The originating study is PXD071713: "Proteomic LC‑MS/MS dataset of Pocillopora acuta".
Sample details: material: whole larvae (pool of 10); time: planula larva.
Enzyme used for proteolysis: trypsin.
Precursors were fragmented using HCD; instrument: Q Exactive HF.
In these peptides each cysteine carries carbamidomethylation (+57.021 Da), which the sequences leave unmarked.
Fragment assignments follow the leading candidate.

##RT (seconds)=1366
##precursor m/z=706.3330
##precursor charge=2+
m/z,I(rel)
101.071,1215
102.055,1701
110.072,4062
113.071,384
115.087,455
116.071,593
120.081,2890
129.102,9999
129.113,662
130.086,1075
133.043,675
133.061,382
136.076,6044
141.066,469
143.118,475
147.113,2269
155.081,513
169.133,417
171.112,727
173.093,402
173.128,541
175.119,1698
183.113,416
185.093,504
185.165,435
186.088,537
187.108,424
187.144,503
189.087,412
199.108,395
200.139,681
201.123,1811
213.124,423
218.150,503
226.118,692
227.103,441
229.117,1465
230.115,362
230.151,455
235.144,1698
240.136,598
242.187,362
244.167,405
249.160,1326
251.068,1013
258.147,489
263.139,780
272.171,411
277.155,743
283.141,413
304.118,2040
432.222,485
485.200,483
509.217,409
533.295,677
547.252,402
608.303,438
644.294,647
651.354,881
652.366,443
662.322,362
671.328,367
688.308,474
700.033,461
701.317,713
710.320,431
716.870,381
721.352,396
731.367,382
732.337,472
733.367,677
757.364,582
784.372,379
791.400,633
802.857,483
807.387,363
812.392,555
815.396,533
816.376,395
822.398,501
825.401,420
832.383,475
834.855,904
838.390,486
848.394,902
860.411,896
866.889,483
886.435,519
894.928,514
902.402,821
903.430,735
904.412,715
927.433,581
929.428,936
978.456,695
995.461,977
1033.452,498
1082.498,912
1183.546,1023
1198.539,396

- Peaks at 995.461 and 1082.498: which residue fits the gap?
  They sit 87.037 apart, and that matches serine (S) (residue mass 87.032).

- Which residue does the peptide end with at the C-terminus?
  It is lysine (K).

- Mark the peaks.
  y1 +K at 147.113; y5 at 533.295; y7 +AE at 733.367; y8 +D at 848.394; y9 +F at 995.461; y10 +S at 1082.498; y11 +T at 1183.546; b2 +VE at 229.117; y1-H2O at 129.102; y1-NH3 at 130.086; y2-H2O at 230.151; y9-NH3 at 978.456; a2 at 201.123; Imm-E at 102.055; Imm-F at 120.081

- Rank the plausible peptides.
  VETSFDAEGEVTK (confidence 99%)

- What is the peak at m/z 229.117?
  m/z 229.117 corresponds to b2, i.e. the first 2 residues (VE), charge 1+.

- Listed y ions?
  y1, y5, y7, y8, y9, y10 and y11.

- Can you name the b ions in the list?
  b2.